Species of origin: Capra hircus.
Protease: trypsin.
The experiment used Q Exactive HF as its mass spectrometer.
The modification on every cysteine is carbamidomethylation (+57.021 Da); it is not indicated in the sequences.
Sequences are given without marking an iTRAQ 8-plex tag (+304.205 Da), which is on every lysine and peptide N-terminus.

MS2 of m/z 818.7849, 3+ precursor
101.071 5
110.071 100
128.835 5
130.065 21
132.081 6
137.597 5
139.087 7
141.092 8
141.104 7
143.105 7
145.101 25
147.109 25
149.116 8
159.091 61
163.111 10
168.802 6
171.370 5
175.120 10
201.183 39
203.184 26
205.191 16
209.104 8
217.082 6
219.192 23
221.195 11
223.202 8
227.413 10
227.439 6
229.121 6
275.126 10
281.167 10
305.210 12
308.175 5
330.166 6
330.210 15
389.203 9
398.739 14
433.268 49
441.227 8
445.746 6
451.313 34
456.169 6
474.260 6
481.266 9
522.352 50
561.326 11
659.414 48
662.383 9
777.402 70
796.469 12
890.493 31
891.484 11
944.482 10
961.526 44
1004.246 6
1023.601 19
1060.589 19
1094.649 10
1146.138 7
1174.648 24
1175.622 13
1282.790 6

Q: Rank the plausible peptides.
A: QQTDIAVNWAGGLHHAK
Conf.: 0.99
Alternative assignments: none found

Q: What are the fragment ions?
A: 451.313 y1; 522.352 y2; 659.414 y3; 330.210 y3^2; 796.469 y4; 398.739 y4^2; 1023.601 y7; 1094.649 y8; 433.268 b1; 561.326 b2; 662.383 b3; 777.402 b4; 890.493 b5; 961.526 b6; 1060.589 b7; 1174.648 b8; 944.482 b6-NH3; 209.104 int. HA; 217.082 int. TD; 275.126 int. HH; 330.166 int. TDI; 101.071 imm Q; 110.071 imm H; 159.091 imm W; 305.210 intact tag

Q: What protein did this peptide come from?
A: Histone deacetylase (HDAC1, A0A8C2P5Y0), residues 127 to 143.